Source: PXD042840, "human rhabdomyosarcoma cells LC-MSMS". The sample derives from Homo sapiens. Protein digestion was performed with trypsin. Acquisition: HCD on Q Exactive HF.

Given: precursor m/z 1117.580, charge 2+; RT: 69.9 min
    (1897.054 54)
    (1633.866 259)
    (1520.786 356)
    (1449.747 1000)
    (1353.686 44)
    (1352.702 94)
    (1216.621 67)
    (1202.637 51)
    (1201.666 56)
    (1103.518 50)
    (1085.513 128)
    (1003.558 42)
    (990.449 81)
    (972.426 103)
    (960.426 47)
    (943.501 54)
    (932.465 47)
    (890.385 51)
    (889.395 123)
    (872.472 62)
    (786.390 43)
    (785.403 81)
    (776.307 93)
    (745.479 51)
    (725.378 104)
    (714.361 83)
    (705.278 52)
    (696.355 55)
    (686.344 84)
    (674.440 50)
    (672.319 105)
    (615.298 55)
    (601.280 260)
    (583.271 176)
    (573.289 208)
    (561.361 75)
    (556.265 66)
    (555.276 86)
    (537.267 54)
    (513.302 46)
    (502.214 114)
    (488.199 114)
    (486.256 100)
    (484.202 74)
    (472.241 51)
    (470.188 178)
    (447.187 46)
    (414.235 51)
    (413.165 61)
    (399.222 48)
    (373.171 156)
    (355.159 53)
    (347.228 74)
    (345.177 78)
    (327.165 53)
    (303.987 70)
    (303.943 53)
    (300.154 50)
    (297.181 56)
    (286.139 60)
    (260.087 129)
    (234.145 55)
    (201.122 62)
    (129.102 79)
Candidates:
1) EVSDGIIAPGYEEEALTILSK | 0.99
Formula: C99H160N22O36
Monoisotopic mass: 2233.1366 Da
Intensity explained: 61%
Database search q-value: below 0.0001
Measured neutral mass: 2233.145 Da
Order not fixed by the main ion series: E1-G5, G10-E12, T17-I18, S20-K21
Fragment matches: y1-H2O (129.102), a2 (201.122), y2 (234.145), internal-SDG (260.087), internal-DGI (286.139), y3 (347.228), internal-SDGI (373.171), internal-DGII (399.222), b4-H2O (413.165), internal-PGYE (447.187), b5-H2O (470.188), b5 (488.199), y5 (561.361), a6 (573.289), b6-H2O (583.271), b6 (601.280), y6 (674.440), b7-H2O (696.355), b7 (714.361), y13++ (725.378), y7 (745.479), b8 (785.403), y9 (1003.558), y12 (1352.702), y13 (1449.747), y14 (1520.786), y15 (1633.866)